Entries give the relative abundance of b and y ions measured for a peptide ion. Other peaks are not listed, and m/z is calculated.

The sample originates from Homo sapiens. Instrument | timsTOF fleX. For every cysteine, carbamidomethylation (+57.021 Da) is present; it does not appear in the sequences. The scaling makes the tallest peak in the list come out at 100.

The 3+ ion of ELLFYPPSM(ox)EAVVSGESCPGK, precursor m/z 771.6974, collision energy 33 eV
[243.134 44.1] "b_2";
[301.187 50.8] "y_3";
[461.218 94.9] "y_4";
[503.286 40.7] "b_4";
[545.763 15.3] "y_11^2";
[548.250 33.1] "y_5";
[666.350 89.8] "b_5";
[677.292 38.1] "y_6";
[734.314 28.0] "y_7";
[763.403 53.4] "b_6";
[821.346 46.6] "y_8";
[824.371 100.0] "y_16^2";
[905.903 42.4] "y_17^2";
[920.414 39.0] "y_9";
[979.437 59.3] "y_18^2";
[1019.483 71.2] "y_10";
[1223.565 49.1] "b_10";
[1294.602 7.6] "b_11";
[1393.671 16.9] "b_12";
[1492.739 18.6] "b_13"

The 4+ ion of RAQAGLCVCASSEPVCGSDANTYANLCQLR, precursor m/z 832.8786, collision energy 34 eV
[402.213 66.1] "y_6^2";
[416.262 18.8] "y_3";
[428.727 50.0] "b_8^2";
[484.263 74.1] "b_5";
[508.742 85.7] "b_9^2";
[544.260 62.5] "b_10^2";
[576.292 45.5] "y_4";
[587.776 61.6] "b_11^2";
[597.347 44.7] "b_6";
[626.809 51.8] "y_10^2";
[631.292 53.6] "b_12^2";
[689.376 44.7] "y_5";
[695.814 50.0] "b_13^2";
[757.377 22.3] "b_7";
[793.874 50.0] "b_15^2";
[803.419 42.0] "y_6";
[856.446 29.5] "b_8";
[871.883 68.8] "y_15^2";
[874.456 52.7] "y_7";
[902.400 34.8] "b_17^2";
[921.417 31.2] "y_16^2";
[969.943 60.7] "y_17^2";
[1003.430 59.8] "b_19^2";
[1016.476 41.1] "b_9";
[1037.520 100.0] "y_8";
[1038.948 46.4] "b_20^2";
[1077.981 42.8] "y_19^2";
[1087.514 8.0] "b_10";
[1095.970 48.2] "b_21^2";
[1121.497 68.8] "y_20^2";
[1138.567 32.2] "y_9";
[1146.494 32.2] "b_22^2";
[1157.015 50.9] "y_21^2";
[1174.546 31.2] "b_11";
[1237.031 37.5] "y_22^2";
[1252.610 36.6] "y_10";
[1323.647 58.9] "y_11";
[1366.580 25.9] "y_24^2";
[1377.107 41.1] "b_26^2";
[1390.620 22.3] "b_13"

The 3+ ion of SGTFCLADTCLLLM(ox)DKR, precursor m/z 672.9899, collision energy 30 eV
[246.108 53.0] "b_3";
[303.214 64.1] "y_2";
[553.208 25.6] "b_5";
[565.276 53.9] "y_4";
[583.307 55.6] "y_9^2";
[640.820 80.3] "y_10^2";
[666.292 48.7] "b_6";
[676.339 55.6] "y_11^2";
[678.360 53.9] "y_5";
[732.881 66.7] "y_12^2";
[791.444 23.1] "y_6";
[812.896 90.6] "y_13^2";
[886.431 100.0] "y_14^2";
[904.528 40.2] "y_7";
[936.954 53.0] "y_15^2";
[1064.559 48.7] "y_8";
[1165.607 7.7] "y_9";
[1226.518 8.5] "b_11";
[1280.634 41.9] "y_10";
[1351.671 33.3] "y_11"